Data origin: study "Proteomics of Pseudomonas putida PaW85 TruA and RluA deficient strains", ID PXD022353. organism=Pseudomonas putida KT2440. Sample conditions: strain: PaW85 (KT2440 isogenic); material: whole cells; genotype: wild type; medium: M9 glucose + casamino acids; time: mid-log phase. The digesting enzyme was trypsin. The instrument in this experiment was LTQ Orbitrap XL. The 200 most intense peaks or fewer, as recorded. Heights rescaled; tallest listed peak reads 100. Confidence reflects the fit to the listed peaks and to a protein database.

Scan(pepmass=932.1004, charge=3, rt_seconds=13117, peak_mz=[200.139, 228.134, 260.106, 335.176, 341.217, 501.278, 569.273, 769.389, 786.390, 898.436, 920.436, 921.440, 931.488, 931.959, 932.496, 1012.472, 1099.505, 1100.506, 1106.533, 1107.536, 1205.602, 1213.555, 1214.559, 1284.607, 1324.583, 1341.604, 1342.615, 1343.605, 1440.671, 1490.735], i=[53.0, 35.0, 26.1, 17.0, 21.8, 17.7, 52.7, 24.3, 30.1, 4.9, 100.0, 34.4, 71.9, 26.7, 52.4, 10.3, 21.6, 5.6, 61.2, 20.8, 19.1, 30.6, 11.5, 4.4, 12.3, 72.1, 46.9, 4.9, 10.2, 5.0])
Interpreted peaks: y(3) +GMK (335.176) | y(5) +SF (569.273) | y(7) +SI (769.389) | y(8) +E (898.436) | y(9) +N (1012.472) | y(10) +S (1099.505) | y(11) +N (1213.555) | y(13) +GA (1341.604) | y(14) +V (1440.671) | b(2) +NL (228.134) | b(3) +L (341.217) | y(13)-NH3 (1324.583) | a(2) (200.139) | y(10) isotope (1100.506) | y(11) isotope (1214.559) | y(13) isotope (1342.615)
Match: NLLDGTFSGSSFQVGANSNESISFGMK, fairly high, 90%
Monoisotopic mass: 2793.2916 Da
Error: -4.4 ppm
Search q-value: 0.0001
Protein match: Flagellin (fliC, Q88ES5)
Location: 136-162
Organism: Pseudomonas putida